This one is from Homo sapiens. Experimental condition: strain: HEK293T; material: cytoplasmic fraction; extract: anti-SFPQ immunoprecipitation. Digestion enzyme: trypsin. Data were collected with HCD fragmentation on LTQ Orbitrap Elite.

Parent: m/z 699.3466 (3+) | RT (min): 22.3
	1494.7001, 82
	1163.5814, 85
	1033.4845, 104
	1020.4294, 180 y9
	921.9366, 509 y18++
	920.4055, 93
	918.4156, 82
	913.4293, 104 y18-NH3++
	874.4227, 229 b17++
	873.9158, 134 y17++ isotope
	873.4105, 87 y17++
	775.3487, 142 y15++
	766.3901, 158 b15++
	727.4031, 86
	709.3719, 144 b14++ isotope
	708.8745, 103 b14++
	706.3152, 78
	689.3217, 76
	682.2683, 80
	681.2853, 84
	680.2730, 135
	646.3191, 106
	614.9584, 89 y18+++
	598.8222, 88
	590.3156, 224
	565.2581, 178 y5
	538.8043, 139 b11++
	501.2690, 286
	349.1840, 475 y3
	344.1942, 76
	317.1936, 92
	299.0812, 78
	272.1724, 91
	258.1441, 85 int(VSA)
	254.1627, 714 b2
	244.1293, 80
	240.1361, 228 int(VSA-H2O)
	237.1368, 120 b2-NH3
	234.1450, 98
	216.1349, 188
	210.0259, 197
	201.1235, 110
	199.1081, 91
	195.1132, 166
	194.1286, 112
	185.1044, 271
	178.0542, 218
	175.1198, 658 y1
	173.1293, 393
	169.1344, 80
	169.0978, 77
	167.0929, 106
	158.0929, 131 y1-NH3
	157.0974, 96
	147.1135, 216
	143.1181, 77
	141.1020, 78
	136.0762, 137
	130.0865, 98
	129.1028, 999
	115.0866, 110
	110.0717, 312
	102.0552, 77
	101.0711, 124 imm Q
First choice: PRPPVSAASGRPQDDTDSSR
Confidence: strong
Alternative assignments: n/a
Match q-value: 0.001 | From protein: WAS/WASL-interacting protein family member 2 (WIPF2, Q8TF74) | Measured neutral mass: 2095.018 Da